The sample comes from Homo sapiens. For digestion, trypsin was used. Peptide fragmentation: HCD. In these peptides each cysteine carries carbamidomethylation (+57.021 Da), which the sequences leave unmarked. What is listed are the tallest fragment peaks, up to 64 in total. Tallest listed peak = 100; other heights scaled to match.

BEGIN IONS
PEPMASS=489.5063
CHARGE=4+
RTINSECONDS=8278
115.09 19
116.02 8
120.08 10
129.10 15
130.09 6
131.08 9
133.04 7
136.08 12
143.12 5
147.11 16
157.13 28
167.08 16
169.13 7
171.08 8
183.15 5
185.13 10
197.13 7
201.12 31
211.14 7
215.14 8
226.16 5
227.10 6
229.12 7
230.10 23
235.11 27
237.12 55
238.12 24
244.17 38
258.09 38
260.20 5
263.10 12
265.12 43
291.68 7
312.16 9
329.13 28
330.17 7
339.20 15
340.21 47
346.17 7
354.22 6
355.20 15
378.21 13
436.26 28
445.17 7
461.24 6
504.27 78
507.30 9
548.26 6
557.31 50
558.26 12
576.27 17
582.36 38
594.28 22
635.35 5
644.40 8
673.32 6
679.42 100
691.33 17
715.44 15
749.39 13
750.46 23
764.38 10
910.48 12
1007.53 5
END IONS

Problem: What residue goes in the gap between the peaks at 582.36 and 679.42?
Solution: The interval measures 97.06 and matches proline (P), residue mass 97.05.

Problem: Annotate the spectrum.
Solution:
129.10 → y(1)-H2O
130.09 → y(1)-NH3
133.04 → imm C(cam)
136.08 → imm Y
147.11 → y(1)
169.13 → int. PV-CO
183.15 → int. PL-CO
197.13 → int. PV
211.14 → int. PL
215.14 → int. IT
226.16 → y(2)-H2O
230.10 → int. PC-CO
237.12 → a(2)
244.17 → y(2)
258.09 → int. PC
265.12 → b(2)
291.68 → y(5)^2+
312.16 → int. DPV
329.13 → int. APC
330.17 → int. ITD
339.20 → int. PLQ
340.21 → y(6)^2+
354.22 → y(3)-H2O
355.20 → y(3)-NH3
378.21 → b(3)
436.26 → int. PPLQ
461.24 → b(4)-H2O
504.27 → y(9)^2+
576.27 → b(5)-H2O
582.36 → y(5)
594.28 → b(5)
673.32 → b(6)-H2O
679.42 → y(6)
691.33 → b(6)
750.46 → y(7)
910.48 → y(8)
1007.53 → y(9)

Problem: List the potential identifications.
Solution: TYITDPVSAPCAPPLQPK [secure]

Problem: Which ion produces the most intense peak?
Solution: m/z 679.42 is identified as y(6), representing the last 6 residues (PPLQPK), charge 1+.

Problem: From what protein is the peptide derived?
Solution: Lipoma-preferred partner (LPP, Q93052), residues 354 to 371.